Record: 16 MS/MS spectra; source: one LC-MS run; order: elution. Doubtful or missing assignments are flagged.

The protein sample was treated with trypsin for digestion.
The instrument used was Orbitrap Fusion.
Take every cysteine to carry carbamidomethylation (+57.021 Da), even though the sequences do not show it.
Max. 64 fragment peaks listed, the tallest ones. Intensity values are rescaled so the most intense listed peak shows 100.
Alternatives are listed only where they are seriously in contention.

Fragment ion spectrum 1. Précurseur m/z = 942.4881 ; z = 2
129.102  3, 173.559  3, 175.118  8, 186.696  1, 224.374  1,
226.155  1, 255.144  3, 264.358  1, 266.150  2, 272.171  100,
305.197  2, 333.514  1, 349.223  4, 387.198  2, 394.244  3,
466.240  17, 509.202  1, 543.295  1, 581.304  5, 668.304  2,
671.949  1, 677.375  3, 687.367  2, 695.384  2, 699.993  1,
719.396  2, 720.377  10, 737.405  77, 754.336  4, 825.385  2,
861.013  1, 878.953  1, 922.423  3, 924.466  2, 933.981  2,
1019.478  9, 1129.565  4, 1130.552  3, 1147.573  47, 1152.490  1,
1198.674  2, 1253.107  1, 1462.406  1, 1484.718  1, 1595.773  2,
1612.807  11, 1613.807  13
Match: KPPAPAGNGELDPPRDPR 0.90
Molecular formula: C81H130N26O26; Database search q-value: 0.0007; Measured neutral mass: 1882.962 Da; Residues whose order the peaks leave open: K1-P2, P3-A4, P5-D12
Peak assignments: y_1 (175.12); b_2 (226.16); y_2-NH3 (255.14); internal PPA (266.15); y_2 (272.17); b_3-H2O (305.20); y_3 (387.20); b_4 (394.24); internal DPPR (466.24); y_4 (543.30); y_6-H2O (719.40); y_6-NH3 (720.38); y_6 (737.41); prec-NH3^2+ (933.98); b_12-H2O (1129.57); b_12-NH3 (1130.55); b_12 (1147.57); b_16-NH3 (1595.77); b_16 (1612.81); b_16 isotope (1613.81)

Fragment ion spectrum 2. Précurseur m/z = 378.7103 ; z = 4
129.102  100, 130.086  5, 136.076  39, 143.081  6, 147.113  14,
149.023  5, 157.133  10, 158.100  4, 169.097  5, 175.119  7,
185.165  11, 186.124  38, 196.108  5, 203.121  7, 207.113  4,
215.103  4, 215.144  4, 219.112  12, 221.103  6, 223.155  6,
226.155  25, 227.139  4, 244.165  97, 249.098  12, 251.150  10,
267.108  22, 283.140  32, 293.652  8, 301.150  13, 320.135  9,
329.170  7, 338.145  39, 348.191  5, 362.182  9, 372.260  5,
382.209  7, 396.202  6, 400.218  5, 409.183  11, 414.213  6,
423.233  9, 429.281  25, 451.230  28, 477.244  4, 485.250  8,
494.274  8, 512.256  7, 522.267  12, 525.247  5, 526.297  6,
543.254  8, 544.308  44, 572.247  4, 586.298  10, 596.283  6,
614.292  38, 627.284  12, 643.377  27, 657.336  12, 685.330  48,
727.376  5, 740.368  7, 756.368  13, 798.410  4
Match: AAEHLYAIVDGKPK 0.99
Molecular formula: C69H110N18O20; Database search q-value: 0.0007; Measured neutral mass: 1510.812 Da; Residues whose order the peaks leave open: E3-H4
Peak assignments: y_1-H2O (129.10); y_1-NH3 (130.09); immonium Y (136.08); b_2 (143.08); y_1 (147.11); y_4^2+ (215.14); y_2-H2O (226.16); y_2-NH3 (227.14); y_2 (244.17); internal DGK (301.15); internal AEH-H2O (320.14); internal AEH (338.15); internal LYA (348.19); y_3 (372.26); internal VDGK (400.22); b_4 (409.18); internal HLY (414.21); y_4 (429.28); internal AEHL (451.23); internal HLYA (485.25); a_5 (494.27); b_5 (522.27); y_5-H2O (526.30); internal EHLY (543.25); y_5 (544.31); y_6 (643.38); a_6 (657.34); b_6 (685.33); b_7 (756.37)

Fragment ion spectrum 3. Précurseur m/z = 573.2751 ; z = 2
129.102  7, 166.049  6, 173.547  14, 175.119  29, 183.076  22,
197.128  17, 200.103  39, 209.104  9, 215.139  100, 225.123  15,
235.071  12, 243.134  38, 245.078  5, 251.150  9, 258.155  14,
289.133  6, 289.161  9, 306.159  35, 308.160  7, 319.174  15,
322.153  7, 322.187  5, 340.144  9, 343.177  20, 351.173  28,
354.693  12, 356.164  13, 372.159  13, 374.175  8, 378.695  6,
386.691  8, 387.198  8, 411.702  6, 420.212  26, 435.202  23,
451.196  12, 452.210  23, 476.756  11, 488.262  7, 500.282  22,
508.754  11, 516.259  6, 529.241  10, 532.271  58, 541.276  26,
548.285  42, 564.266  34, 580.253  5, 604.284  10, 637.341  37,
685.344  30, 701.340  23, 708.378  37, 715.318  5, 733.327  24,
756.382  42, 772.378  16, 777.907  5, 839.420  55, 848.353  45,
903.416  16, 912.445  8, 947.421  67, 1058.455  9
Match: ELM(+15.99)AHLEMR 0.99
Molecular formula: C47H80N14O15S2; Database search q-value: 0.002; Measured neutral mass: 1144.536 Da; Residues whose order the peaks leave open: none
Peak assignments: y_1 (175.12); a_2 (215.14); b_2-H2O (225.12); b_2 (243.13); y_2-NH3 (289.13); y_2 (306.16); internal AHL (322.19); y_5^2+ (343.18); internal LEM-H2O (356.16); b_3-H2O (372.16); internal LEM (374.18); y_6^2+ (378.70); y_7-CH4SO^2+ (420.21); y_3 (435.20); y_7^2+ (452.21); y_8-CH4SO^2+ (476.76); y_8^2+ (508.75); prec-CH4SO^2+ (541.28); y_4 (548.29); prec-H2O^2+ (564.27); b_5-H2O (580.25); y_5 (685.34); y_6 (756.38); y_7-CH4SO (839.42); y_7 (903.42)

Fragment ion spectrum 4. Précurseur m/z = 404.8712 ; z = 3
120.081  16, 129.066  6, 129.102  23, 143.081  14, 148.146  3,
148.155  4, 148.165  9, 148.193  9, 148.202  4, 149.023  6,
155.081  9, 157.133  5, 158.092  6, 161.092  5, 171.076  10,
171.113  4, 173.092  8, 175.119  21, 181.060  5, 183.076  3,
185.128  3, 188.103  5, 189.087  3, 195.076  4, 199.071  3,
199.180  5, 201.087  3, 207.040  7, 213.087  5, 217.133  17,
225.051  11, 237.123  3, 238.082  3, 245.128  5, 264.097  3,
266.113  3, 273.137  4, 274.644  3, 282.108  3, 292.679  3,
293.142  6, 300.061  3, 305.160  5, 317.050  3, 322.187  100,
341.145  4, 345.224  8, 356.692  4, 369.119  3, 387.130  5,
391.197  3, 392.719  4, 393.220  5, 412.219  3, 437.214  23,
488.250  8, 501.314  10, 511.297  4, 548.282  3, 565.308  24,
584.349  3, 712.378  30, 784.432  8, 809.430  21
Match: NTSTPFKDFR 0.99
Molecular formula: C54H81N15O17; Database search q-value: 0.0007; Measured neutral mass: 1211.592 Da; Residues whose order the peaks leave open: N1-T4
Peak assignments: immonium F (120.08); y_1-NH3 (158.09); internal TS-CO (161.09); internal TS-H2O (171.08); y_1 (175.12); a_2 (188.10); internal TS (189.09); b_2-NH3 (199.07); internal PF-CO (217.13); internal PF (245.13); y_4-NH3^2+ (274.64); y_2-NH3 (305.16); y_2 (322.19); y_5^2+ (356.69); internal FKD (391.20); y_3 (437.21); internal PFKD (488.25); y_4-NH3 (548.28); y_4 (565.31); y_5 (712.38); y_6 (809.43)

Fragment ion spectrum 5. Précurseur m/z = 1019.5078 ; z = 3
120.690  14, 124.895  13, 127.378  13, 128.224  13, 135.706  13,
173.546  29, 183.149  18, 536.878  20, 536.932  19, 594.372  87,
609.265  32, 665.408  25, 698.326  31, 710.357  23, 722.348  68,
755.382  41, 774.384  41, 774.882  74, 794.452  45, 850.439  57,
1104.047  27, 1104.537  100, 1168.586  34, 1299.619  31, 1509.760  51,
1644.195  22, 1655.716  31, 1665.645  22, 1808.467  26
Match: APTSHDLKPPNNFQPISESSDEAPPPRK 0.90
Molecular formula: C133H206N38O45; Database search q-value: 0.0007; Measured neutral mass: 3055.502 Da; Residues whose order the peaks leave open: A1-D6, P9-F13, P15-I16, S17-D21, P24-K28
Peak assignments: y_5 (594.37); b_6 (609.27); y_6 (665.41); internal PPNNFQ (698.33); b_13^2+ (710.36); b_7 (722.35); y_14^2+ (755.38); b_14^2+ (774.38); b_14^2+ isotope (774.88); y_7 (794.45); b_8 (850.44); y_20^2+ (1104.05); y_12 (1299.62); y_14 (1509.76)

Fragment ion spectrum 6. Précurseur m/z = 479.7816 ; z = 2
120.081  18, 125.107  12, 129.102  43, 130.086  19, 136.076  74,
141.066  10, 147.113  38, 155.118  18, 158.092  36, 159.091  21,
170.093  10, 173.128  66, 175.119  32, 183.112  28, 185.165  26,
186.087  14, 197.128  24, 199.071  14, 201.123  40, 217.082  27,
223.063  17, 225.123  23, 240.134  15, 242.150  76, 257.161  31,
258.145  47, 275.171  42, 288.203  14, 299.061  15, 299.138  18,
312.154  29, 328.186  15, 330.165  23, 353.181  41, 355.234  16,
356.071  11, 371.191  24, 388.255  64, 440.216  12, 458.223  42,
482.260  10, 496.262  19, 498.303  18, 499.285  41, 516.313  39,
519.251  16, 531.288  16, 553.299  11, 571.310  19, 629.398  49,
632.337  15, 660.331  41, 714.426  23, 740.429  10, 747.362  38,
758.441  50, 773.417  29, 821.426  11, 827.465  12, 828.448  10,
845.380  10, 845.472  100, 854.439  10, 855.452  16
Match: LSEIQLQK 0.99
Molecular formula: C42H75N11O14; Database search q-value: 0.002; Measured neutral mass: 957.549 Da; Residues whose order the peaks leave open: none
Peak assignments: y_1-H2O (129.10); y_1-NH3 (130.09); y_1 (147.11); a_2 (173.13); b_2-H2O (183.11); internal SE-H2O (199.07); b_2 (201.12); internal SE (217.08); internal IQ (242.15); y_2-H2O (257.16); y_2-NH3 (258.15); y_2 (275.17); b_3-H2O (312.15); b_3 (330.17); internal EIQ-H2O (353.18); internal IQL (355.23); internal EIQ (371.19); y_3 (388.26); internal SEIQ (458.22); y_4-H2O (498.30); y_4-NH3 (499.29); y_4 (516.31); b_5-H2O (553.30); b_5 (571.31); y_5 (629.40); y_6-H2O (740.43); y_6 (758.44); y_7-H2O (827.47); y_7-NH3 (828.45); y_7 (845.47)

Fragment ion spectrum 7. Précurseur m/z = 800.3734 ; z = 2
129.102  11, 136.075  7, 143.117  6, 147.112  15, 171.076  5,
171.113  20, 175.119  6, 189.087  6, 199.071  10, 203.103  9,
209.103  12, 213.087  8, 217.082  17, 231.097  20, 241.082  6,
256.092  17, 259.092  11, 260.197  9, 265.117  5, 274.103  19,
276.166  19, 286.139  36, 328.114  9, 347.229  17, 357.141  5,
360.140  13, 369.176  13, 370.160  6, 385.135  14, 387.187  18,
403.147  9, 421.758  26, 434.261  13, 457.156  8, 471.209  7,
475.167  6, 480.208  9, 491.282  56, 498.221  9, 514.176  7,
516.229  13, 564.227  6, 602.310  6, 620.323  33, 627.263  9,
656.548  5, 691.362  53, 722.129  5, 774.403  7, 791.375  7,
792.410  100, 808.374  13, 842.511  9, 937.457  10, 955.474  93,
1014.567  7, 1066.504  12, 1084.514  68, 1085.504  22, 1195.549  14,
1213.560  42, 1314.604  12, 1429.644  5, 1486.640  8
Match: LGDTEEYTAEGSSIK 0.99
Molecular formula: C67H106N16O29; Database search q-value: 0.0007; Measured neutral mass: 1598.732 Da; Residues whose order the peaks leave open: none
Peak assignments: y_1-H2O (129.10); immonium Y (136.08); a_2 (143.12); y_1 (147.11); b_2 (171.11); internal DT-CO (189.09); internal DT-H2O (199.07); internal TE-CO (203.10); internal TE-H2O (213.09); internal DT (217.08); internal TE (231.10); internal EE-H2O (241.08); internal GDT-H2O (256.09); internal EE (259.09); y_2 (260.20); internal YT (265.12); internal GDT (274.10); b_3 (286.14); y_3 (347.23); internal TEE (360.14); b_4-H2O (369.18); b_4 (387.19); internal GDTE (403.15); y_4 (434.26); internal DTEE (475.17); y_5 (491.28); b_5-H2O (498.22); b_5 (516.23); y_6-H2O (602.31); y_6 (620.32); b_6-H2O (627.26); y_7 (691.36); y_8-H2O (774.40); prec-H2O^2+ (791.38); y_8 (792.41); y_9-H2O (937.46); y_9 (955.47); y_10-H2O (1066.50); y_10 (1084.51); y_11-H2O (1195.55); y_11 (1213.56); y_12 (1314.60); y_13 (1429.64); y_14 (1486.64)

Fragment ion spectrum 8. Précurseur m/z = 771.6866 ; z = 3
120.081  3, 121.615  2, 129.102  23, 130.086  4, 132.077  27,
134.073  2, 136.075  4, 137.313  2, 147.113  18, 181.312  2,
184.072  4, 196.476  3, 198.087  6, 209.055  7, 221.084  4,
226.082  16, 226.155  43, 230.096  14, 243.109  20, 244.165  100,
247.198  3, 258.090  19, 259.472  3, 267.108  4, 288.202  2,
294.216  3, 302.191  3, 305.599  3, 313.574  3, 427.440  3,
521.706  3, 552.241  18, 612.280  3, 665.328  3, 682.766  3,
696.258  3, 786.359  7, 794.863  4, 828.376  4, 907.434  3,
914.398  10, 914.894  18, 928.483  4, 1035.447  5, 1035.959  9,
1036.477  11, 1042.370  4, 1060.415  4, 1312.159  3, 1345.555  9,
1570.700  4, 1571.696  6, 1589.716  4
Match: NQPCPKPECMYLHELGDPK 0.90
Molecular formula: C99H153N27O31S3; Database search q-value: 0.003; Measured neutral mass: 2312.038 Da; Residues whose order the peaks leave open: N1-Q2, P3-C4, P5-K6, P7-D17
Peak assignments: y_1-H2O (129.10); y_1-NH3 (130.09); immonium Y (136.08); y_1 (147.11); b_2-NH3 (226.08); y_2-H2O (226.16); internal PC-CO (230.10); b_2 (243.11); y_2 (244.17); internal PC (258.09); internal HE (267.11); internal PKPEC (612.28); y_13^2+ (794.86); y_15^2+ (907.43); b_17^2+ (1035.45); y_13-H2O (1570.70); y_13-NH3 (1571.70)

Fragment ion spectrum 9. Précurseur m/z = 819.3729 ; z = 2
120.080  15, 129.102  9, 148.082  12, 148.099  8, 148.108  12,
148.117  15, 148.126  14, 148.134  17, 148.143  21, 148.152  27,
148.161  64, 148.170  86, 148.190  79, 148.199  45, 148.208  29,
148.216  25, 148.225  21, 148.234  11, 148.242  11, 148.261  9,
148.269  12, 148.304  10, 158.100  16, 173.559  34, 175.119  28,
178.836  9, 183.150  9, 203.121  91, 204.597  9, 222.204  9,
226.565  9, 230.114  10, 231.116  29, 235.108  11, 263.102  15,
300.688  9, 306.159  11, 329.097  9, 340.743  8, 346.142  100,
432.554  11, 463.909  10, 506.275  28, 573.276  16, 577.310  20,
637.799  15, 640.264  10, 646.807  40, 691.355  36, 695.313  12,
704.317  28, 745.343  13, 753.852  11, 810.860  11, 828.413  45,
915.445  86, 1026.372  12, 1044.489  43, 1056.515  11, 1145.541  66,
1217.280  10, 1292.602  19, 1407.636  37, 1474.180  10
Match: MVDFTESHNASIMR 0.99
Molecular formula: C68H108N20O23S2; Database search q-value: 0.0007; Measured neutral mass: 1636.731 Da; Residues whose order the peaks leave open: S11-I12
Peak assignments: immonium F (120.08); y_1 (175.12); a_2 (203.12); b_2 (231.12); internal DF-CO (235.11); internal DF (263.10); y_2 (306.16); b_3 (346.14); y_4 (506.28); y_10^2+ (573.28); y_5 (577.31); y_11-H2O^2+ (637.80); y_11^2+ (646.81); y_6 (691.36); y_12-H2O^2+ (695.31); y_12^2+ (704.32); y_13-NH3^2+ (745.34); y_13^2+ (753.85); prec-NH3^2+ (810.86); y_7 (828.41); y_8 (915.45); y_9 (1044.49); y_10 (1145.54); y_11 (1292.60); y_12 (1407.64)

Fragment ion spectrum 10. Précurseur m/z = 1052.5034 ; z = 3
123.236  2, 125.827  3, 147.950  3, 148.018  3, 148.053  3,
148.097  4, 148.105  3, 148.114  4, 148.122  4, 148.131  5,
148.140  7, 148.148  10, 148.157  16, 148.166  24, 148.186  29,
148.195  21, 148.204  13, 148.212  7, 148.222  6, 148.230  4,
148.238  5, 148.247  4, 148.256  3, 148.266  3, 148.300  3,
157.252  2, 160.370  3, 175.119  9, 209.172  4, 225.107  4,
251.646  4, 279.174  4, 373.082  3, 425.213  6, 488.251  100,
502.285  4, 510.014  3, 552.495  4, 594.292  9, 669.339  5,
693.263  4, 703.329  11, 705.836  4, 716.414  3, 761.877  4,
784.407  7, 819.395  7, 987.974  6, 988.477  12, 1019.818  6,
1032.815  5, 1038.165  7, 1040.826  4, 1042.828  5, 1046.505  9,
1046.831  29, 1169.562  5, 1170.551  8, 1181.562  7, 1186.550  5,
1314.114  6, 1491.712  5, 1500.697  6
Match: VGGTGAAGGRPGNEPMLVEMSPDGSSLENGRR 0.90
Molecular formula: C127H211N43O47S2; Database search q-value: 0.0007; Measured neutral mass: 3154.488 Da; Residues whose order the peaks leave open: V1-R10, P11-E14, P15-L17, V18-E19, M20-S21, P22-D23, G24-E28, N29-R31
Peak assignments: y_1 (175.12); y_4^2+ (251.65); b_6-H2O (425.21); y_9^2+ (488.25); y_4 (502.29); y_11^2+ (594.29); y_13^2+ (703.33); b_17^2+ (761.88); b_10 (784.41); y_18^2+ (987.97); y_18^2+ isotope (988.48); prec-H2O^3+ (1046.51); prec-NH3^3+ (1046.83); y_11-H2O (1169.56); y_11-NH3 (1170.55); b_14 (1181.56); y_22^2+ (1186.55)

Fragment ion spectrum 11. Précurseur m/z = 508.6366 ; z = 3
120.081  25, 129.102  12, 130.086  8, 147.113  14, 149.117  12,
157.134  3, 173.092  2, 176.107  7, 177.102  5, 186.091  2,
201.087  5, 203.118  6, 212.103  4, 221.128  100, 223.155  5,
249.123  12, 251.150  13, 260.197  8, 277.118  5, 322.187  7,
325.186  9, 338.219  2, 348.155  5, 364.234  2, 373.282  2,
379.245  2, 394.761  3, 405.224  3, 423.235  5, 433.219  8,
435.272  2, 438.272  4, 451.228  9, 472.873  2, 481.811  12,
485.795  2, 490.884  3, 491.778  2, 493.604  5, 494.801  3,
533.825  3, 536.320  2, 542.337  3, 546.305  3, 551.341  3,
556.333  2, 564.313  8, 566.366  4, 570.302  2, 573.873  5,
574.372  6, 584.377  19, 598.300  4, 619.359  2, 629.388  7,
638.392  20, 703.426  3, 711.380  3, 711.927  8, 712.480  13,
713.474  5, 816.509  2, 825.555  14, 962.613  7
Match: TFEALHLKPNLLK 0.99
Molecular formula: C72H118N18O18; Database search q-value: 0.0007; Measured neutral mass: 1522.888 Da; Residues whose order the peaks leave open: A4-L5, L7-K8, P9-N10
Peak assignments: immonium F (120.08); y_1-H2O (129.10); y_1-NH3 (130.09); y_1 (147.11); internal EA-CO (173.09); internal EA (201.09); internal PN (212.10); a_2 (221.13); internal LH-CO (223.16); b_2 (249.12); internal LH (251.15); y_2 (260.20); internal FE (277.12); internal ALH (322.19); internal PNL (325.19); internal FEA (348.16); internal LHL (364.23); y_3 (373.28); internal HLK (379.25); internal ALHL (435.27); internal PNLL (438.27); internal EALH (451.23); y_8^2+ (481.81); y_10^2+ (573.87); y_10^2+ isotope (574.37); y_5 (584.38); y_11-H2O^2+ (629.39); y_11^2+ (638.39); y_12^2+ (711.93); y_7 (825.56); y_8 (962.61)

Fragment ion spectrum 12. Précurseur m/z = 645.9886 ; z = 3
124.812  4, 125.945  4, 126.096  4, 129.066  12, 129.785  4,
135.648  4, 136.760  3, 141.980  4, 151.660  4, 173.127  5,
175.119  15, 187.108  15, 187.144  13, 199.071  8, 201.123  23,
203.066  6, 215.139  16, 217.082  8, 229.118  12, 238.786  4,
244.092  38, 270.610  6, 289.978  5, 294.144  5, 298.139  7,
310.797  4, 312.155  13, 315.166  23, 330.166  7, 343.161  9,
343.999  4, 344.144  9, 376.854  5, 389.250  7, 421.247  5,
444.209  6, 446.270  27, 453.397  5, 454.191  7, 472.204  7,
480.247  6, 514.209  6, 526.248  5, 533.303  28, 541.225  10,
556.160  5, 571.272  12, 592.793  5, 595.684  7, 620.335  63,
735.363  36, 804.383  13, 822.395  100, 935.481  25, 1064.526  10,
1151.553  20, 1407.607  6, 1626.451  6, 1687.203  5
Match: GADVEVTLSEISDSSGTIR 0.99
Molecular formula: C79H134N22O34; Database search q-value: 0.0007; Measured neutral mass: 1934.944 Da; Residues whose order the peaks leave open: G1-A2, T7-L8, T17-I18
Peak assignments: b_2 (129.07); internal VT-CO (173.13); y_1 (175.12); internal TL-CO (187.14); internal SE-H2O (199.07); internal VT (201.12); internal SD (203.07); internal TL (215.14); internal SE (217.08); internal VE (229.12); b_3 (244.09); internal EVT-H2O (312.16); a_4 (315.17); internal EVT (330.17); b_4 (343.16); internal DVE (344.14); y_3 (389.25); a_5 (444.21); y_4 (446.27); b_5-H2O (454.19); b_5 (472.20); y_5 (533.30); b_6 (571.27); y_6 (620.34); y_7 (735.36); y_8-H2O (804.38); y_8 (822.40); y_9 (935.48); y_10 (1064.53); y_11 (1151.55)

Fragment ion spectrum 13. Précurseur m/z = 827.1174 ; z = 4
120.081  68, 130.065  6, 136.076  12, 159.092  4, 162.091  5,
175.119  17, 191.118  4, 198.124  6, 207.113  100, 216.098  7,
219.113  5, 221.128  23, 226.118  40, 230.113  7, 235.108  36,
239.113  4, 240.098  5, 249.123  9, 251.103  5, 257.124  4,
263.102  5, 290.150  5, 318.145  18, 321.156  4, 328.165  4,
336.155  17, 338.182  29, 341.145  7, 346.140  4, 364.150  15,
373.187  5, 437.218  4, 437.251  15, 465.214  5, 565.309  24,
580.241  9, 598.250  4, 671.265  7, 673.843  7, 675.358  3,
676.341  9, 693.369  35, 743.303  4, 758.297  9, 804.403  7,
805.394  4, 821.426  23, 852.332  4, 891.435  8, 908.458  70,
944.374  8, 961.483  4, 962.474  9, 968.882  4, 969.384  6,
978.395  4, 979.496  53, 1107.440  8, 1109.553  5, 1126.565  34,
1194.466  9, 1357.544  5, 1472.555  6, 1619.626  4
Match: SFTFDYSYWSHTSTEDPQFASQQQVYR 0.99
Molecular formula: C150H201N37O49; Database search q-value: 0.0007; Measured neutral mass: 3304.440 Da; Residues whose order the peaks leave open: S1-F2, F4-D5, Y6-D16, P17-Q18
Peak assignments: immonium F (120.08); immonium Y (136.08); immonium W (159.09); y_1 (175.12); internal FA-CO (191.12); internal PQ-CO (198.12); a_2 (207.11); internal SQ (216.10); internal FA (219.11); internal FT-CO (221.13); internal PQ (226.12); b_2 (235.11); internal HT (239.11); internal FT (249.12); internal YS (251.10); internal QQ (257.12); internal FD (263.10); b_3-H2O (318.15); y_2-NH3 (321.16); b_3 (336.16); y_2 (338.18); internal DPQ (341.15); internal TFD-H2O (346.14); internal TFD (364.15); internal PQF (373.19); y_3 (437.25); b_4-H2O (465.21); y_4 (565.31); b_5-H2O (580.24); b_5 (598.25); y_11^2+ (676.34); y_5 (693.37); b_6-H2O (743.30); y_6-NH3 (804.40); y_6 (821.43); y_7-NH3 (891.44); y_7 (908.46); y_8-H2O (961.48); y_8-NH3 (962.47); b_16-H2O^2+ (968.88); b_16-H2O^2+ isotope (969.38); y_8 (979.50); y_9 (1126.57)

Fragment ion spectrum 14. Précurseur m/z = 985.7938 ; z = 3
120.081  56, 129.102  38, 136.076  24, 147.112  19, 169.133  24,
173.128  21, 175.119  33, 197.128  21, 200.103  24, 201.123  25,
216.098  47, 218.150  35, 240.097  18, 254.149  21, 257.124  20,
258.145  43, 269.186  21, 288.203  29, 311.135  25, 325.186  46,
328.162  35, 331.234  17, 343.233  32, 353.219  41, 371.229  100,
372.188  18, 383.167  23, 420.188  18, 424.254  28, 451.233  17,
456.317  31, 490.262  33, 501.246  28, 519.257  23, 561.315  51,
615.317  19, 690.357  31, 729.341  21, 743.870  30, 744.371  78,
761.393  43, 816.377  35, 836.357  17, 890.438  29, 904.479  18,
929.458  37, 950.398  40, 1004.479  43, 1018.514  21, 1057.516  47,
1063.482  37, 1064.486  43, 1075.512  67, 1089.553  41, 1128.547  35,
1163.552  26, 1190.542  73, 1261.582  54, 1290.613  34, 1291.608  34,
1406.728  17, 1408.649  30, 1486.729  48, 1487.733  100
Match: KQDLEDSLQAQQYFADANEAESWIR 0.99
Molecular formula: C128H191N35O46; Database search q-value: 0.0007; Measured neutral mass: 2954.360 Da; Residues whose order the peaks leave open: K1-D3, L4-D6, Q11-Y13, S22-W23
Peak assignments: b_2-H2O^2+ (120.08); immonium Y (136.08); y_1 (175.12); y_2 (288.20); internal QAQ (328.16); b_3 (372.19); internal QQY (420.19); y_4 (561.32); y_5 (690.36); b_6 (729.34); y_6-NH3 (744.37); y_6 (761.39); b_7 (816.38); y_7 (890.44); b_8 (929.46); y_8 (1004.48); b_9 (1057.52); y_9 (1075.51); b_10 (1128.55); y_10 (1190.54); y_11 (1261.58); y_12 (1408.65)

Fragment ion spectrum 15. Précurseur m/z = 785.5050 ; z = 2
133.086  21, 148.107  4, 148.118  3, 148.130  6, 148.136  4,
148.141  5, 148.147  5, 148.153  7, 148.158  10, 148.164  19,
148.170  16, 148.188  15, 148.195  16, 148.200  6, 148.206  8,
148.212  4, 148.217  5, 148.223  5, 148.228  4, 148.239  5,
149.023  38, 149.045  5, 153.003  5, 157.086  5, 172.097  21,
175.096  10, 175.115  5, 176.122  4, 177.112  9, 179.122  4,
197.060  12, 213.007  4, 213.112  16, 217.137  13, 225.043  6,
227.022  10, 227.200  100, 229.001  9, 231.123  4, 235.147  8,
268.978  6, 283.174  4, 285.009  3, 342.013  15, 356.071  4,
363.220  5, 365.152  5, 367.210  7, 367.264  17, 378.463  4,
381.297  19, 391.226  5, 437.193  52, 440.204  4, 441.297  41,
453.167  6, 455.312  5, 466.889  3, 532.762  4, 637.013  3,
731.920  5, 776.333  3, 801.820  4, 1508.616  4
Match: unassigned
Measured neutral mass: 1568.995 Da

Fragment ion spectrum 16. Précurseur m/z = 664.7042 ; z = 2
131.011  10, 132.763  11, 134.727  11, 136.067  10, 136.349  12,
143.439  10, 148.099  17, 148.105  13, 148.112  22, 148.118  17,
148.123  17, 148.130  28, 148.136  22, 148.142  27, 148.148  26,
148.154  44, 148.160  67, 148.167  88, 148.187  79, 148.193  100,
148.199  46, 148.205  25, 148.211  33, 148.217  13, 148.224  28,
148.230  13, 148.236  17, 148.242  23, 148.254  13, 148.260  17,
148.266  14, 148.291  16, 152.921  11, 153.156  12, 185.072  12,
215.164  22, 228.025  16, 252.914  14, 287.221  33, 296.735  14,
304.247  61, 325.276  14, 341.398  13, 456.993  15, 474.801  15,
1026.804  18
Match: no peptide assigned
Measured neutral mass: 1327.394 Da